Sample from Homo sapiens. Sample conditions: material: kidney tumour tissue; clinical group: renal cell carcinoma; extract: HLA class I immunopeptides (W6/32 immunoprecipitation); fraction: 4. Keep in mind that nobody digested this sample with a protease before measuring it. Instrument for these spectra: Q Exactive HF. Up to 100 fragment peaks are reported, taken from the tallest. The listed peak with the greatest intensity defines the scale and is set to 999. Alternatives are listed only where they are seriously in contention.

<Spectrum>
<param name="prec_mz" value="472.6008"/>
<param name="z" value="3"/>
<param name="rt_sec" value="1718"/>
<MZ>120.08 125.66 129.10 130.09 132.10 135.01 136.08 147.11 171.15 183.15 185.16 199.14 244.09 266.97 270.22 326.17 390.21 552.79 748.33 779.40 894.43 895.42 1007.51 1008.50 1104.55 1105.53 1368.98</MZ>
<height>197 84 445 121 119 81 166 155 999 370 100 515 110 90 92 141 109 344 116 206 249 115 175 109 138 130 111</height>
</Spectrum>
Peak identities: a2 at 171.15; b2 at 199.14; y1-18 at 129.10; y9^2 at 552.79; y7 at 894.43; y6 at 779.40; imm. F at 120.08; y8 at 1007.51; y1 at 147.11; internal-PLD at 326.17; y9 at 1104.55; y1-17 at 130.09; y6^2 at 390.21
Suggested sequence: VVLPLDERAFEK, 99%
Mods: none | Molecular formula: C65H106N16O19 | Theoretical neutral mass: 1414.7820 Da | Mass error: -1.0 ppm | Matched intensity: 68% | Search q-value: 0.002 | Order not fixed by the main ion series: E7-E11